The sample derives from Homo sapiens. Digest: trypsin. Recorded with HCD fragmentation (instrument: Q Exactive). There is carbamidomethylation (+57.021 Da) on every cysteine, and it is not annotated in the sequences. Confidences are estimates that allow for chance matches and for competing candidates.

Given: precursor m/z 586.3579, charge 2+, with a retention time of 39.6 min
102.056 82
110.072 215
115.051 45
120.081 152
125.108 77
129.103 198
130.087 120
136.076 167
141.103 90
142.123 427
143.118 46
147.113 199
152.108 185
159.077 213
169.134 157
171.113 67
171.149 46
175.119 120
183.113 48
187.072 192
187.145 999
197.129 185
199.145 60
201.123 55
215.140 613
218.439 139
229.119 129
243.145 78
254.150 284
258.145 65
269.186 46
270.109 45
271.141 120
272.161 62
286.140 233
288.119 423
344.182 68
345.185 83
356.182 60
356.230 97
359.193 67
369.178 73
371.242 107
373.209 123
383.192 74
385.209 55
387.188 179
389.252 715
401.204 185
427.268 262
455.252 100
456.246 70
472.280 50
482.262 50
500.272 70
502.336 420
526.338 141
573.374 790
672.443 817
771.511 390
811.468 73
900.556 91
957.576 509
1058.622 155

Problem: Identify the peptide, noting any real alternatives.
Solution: LTGEVVALK[GG]K
Confidence: high

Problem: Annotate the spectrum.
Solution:
  147.113 y1
  389.252 y2
  502.336 y3
  573.374 y4
  672.443 y5
  771.511 y6
  900.556 y7
  957.576 y8
  1058.622 y9
  215.140 b2
  272.161 b3
  401.204 b4
  500.272 b5
  129.103 y1-18
  130.087 y1-17
  371.242 y2-18
  197.129 b2-18
  254.150 b3-18
  383.192 b4-18
  482.262 b5-18
  187.145 a2
  373.209 a4
  472.280 a5
  143.118 internal VA-28
  159.077 internal TG
  171.113 internal VA
  171.149 internal VV-28
  187.072 internal GE
  199.145 internal VV
  201.123 internal EV-28
  229.119 internal EV
  270.109 internal TGE-18
  286.140 internal GEV
  288.119 internal TGE
  356.230 internal LK[GG]
  385.209 internal GEVV
  387.188 internal TGEV
  427.268 internal ALK[GG]
  526.338 internal VALK[GG]
  102.056 imm(E)

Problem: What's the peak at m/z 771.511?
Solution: That's y6 at m/z 771.511, in other words the last 6 residues (VVALKK), charge 1+.

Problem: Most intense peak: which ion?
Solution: At m/z 187.145: a2, corresponding to the first 2 residues (LT), charge 1+, minus CO.